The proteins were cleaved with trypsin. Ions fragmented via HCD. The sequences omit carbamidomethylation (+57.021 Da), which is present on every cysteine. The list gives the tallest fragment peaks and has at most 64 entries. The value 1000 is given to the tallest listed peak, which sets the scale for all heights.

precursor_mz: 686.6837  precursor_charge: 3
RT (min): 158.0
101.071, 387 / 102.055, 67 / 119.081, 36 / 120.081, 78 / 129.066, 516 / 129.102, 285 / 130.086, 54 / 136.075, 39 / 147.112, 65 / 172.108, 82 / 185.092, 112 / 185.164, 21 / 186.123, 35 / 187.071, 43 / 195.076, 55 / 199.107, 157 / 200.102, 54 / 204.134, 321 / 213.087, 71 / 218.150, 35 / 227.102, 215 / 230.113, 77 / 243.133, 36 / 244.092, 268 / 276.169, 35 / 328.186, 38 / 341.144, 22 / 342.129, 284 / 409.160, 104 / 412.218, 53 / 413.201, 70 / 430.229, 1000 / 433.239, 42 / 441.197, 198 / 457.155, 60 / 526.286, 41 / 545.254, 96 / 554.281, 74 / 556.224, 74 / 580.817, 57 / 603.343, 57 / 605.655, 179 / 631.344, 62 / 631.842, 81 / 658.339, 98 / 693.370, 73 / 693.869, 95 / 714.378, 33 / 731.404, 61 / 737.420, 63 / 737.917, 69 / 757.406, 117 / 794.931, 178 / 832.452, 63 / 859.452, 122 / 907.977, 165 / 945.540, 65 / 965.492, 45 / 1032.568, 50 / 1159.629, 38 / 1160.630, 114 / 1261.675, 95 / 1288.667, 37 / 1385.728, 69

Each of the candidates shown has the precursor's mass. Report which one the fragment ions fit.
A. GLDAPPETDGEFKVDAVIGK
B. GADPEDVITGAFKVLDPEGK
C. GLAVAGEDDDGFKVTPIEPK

Option: B; peptide: GADPEDVITGAFKVLDPEGK. Ion matches (b and y): 2 for A, 19 for B and 1 for C.

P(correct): 99%
Ion assignments: 147.112 -> y1 +K, 204.134 -> y2 +G, 430.229 -> y4 +PE, 545.254 -> y5 +D, 658.339 -> y6 +L, 757.406 -> y7 +V, 1032.568 -> y9 +FK, 1160.630 -> y11 +GA, 580.817 -> y11^2+, 1261.675 -> y12 +T, 631.344 -> y12^2+, 737.420 -> y14^2+ +VI, 794.931 -> y15^2+ +D, 859.452 -> y16^2+ +E, 907.977 -> y17^2+ +P, 605.655 -> y17^3+, 965.492 -> y18^2+ +D, 129.066 -> b2 +GA, 244.092 -> b3 +D, 341.144 -> b4 +P, 129.102 -> y1-18, 130.086 -> y1-17, 186.123 -> y2-18, 412.218 -> y4-18, 413.201 -> y4-17, 101.071 -> a2, 185.092 -> DP-28 internal, 187.071 -> AD internal, 199.107 -> PE-28 internal, 213.087 -> DP internal, 227.102 -> PE internal, 230.113 -> TGA internal, 276.169 -> FK internal, 328.186 -> DVI internal, 342.129 -> DPE internal, 441.197 -> PEDV internal, 457.155 -> DPED internal, 554.281 -> PEDVI internal, 102.055 -> immonium E, 120.081 -> immonium F, 631.842 -> y12^2+ iso1, 737.917 -> y14^2+ iso1